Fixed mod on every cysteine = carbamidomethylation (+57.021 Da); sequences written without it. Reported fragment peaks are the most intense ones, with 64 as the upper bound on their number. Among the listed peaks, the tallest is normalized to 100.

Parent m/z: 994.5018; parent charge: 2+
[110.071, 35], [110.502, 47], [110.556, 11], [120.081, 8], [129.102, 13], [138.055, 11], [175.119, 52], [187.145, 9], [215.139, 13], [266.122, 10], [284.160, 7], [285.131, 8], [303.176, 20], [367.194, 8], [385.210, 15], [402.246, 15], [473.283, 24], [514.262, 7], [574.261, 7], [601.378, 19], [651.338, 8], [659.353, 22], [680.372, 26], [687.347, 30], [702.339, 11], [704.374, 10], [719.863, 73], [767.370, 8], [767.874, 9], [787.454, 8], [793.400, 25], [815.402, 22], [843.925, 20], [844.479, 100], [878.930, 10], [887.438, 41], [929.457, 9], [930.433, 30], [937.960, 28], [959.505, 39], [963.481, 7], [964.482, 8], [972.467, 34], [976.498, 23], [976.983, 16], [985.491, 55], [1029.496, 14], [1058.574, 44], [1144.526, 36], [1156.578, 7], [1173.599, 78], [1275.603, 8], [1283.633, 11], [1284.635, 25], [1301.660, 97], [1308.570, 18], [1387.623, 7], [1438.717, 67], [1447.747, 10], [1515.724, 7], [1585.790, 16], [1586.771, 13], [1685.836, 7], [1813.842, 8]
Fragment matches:
175.12: y1 +R
303.18: y2 +Q
402.25: y3 +V
473.28: y4 +A
601.38: y5 +K
787.45: y6 +W
844.48: y7 +G
959.51: y8 +D
1058.57: y9 +V
1173.60: y10 +D
1301.66: y11 +Q
651.34: y11++
1438.72: y12 +H
719.86: y12++
1585.79: y13 +F
793.40: y13++
843.93: y14++ +T
887.44: y15++ +S
937.96: y16++ +T
215.14: b2 +IT
687.35: b6
815.40: b7 +Q
930.43: b8 +D
1029.50: b9 +V
1144.53: b10 +D
1387.62: b12 +GW
1515.72: b13 +K
1586.77: b14 +A
1685.84: b15 +V
1156.58: y10-NH3
1284.64: y11-NH3
878.93: y15-NH3++
284.16: b3-H2O
385.21: b4-H2O
187.15: a2
659.35: a6
985.49: parent-H2O++
110.07: imm H
120.08: imm F
Proposed peptide: ITSTFHQDVDGWKAVQR
Reliability: 99%
Next best: nothing close
Formula: C88H134N26O27
Share of listed intensity explained: 77%
Bonds covered: 16 of 16
From protein: Laminin subunit gamma-2 (LAMC2, Q13753)
Position in protein: 207-223
Species: Homo sapiens
Residues the ladder does not order: none

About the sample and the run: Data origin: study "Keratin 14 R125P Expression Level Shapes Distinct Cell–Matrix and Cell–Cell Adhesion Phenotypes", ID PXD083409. Organism(s): Homo sapiens. Digestion: trypsin. MS instrument: Q Exactive HF.